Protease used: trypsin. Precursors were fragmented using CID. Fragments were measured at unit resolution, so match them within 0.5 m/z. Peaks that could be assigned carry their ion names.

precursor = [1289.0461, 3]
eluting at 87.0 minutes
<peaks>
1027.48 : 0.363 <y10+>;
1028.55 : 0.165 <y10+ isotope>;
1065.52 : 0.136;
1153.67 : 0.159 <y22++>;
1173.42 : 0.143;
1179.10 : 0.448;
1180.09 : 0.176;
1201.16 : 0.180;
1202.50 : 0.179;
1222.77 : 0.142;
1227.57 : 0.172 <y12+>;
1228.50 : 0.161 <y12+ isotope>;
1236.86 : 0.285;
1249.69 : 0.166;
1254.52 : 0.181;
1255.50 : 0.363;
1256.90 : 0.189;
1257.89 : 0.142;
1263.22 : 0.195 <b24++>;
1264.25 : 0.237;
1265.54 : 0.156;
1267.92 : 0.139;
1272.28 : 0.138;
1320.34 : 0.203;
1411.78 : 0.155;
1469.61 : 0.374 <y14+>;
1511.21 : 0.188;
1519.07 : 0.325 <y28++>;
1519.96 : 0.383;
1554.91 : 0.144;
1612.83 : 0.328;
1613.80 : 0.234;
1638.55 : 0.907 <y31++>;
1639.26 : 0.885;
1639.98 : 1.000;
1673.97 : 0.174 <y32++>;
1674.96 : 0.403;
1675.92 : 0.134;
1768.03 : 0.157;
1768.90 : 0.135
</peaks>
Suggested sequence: NSFGLAPAAPLQVH[Carbamidomethyl]VPLSPNQTVEISLPLNTVGSVLK [35%]
Measured neutral mass: 3864.116 Da